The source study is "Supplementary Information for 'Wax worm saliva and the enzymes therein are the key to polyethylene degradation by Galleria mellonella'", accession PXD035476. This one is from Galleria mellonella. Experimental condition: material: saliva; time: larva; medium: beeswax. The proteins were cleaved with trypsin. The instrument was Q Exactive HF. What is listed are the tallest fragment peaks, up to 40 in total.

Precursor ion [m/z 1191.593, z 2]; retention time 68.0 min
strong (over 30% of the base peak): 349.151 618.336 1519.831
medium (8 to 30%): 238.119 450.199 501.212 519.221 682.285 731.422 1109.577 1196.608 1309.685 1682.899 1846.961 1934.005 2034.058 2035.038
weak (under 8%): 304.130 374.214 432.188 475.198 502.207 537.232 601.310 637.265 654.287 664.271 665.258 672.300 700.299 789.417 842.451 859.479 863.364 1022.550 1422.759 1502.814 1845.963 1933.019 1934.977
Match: [+57.0215]-YQTSYYPLLSSYQLPFAQR
Confidence: leaning
Precursor neutral mass: 2381.171 Da
What each peak is: 349.151 b2; 374.214 y3; 432.188 b3-18; 450.199 b3; 519.221 b4-18; 537.232 b4; 601.310 y5-17; 618.336 y5; 672.300 a5; 682.285 b5-18; 700.299 b5; 731.422 y6; 842.451 y7-17; 859.479 y7; 863.364 b6; 1022.550 y8; 1109.577 y9; 1196.608 y10; 1309.685 y11; 1422.759 y12; 1502.814 y13-17; 1519.831 y13; 1682.899 y14; 1845.963 y15; 1846.961 y15 iso1; 1933.019 y16; 2034.058 y17